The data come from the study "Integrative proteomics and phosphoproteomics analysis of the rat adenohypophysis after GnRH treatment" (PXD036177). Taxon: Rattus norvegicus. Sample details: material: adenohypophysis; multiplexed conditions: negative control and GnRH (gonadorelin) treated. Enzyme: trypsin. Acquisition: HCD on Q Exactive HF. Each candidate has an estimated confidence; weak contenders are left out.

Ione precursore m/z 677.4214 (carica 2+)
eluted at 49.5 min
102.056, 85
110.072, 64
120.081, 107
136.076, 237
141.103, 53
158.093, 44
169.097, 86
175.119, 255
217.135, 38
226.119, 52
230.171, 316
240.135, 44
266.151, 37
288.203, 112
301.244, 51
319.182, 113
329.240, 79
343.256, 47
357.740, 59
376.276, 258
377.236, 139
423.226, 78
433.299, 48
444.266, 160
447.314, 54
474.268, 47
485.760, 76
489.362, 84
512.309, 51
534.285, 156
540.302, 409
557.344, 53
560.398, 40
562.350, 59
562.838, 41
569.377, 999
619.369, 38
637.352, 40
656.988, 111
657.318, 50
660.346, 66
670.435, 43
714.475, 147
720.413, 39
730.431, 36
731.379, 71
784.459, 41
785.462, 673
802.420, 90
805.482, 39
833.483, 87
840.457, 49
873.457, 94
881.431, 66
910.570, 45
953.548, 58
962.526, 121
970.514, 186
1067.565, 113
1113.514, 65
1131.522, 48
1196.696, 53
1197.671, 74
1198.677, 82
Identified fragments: {"y1-NH3": 158.093, "y1": 175.119, "cleaved tag": 230.171, "y2": 288.203, "a1": 301.244, "b1": 329.240, "b2": 444.266, "y5": 569.377, "b4": 670.435, "b5": 785.462, "y8": 910.570, "b7": 953.548}
Best hit: [TMT6plex]-VDILDPALLR (near certain)
Modified residues: a TMT 6/10/11-plex tag on the N-terminus | Elemental formula: C59[13C]4H109N14[15N]O17 | Error: +3.8 ppm | Share of listed intensity explained: 39% | Cleavages seen: 7 of 9 | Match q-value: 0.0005 | Species: Rattus norvegicus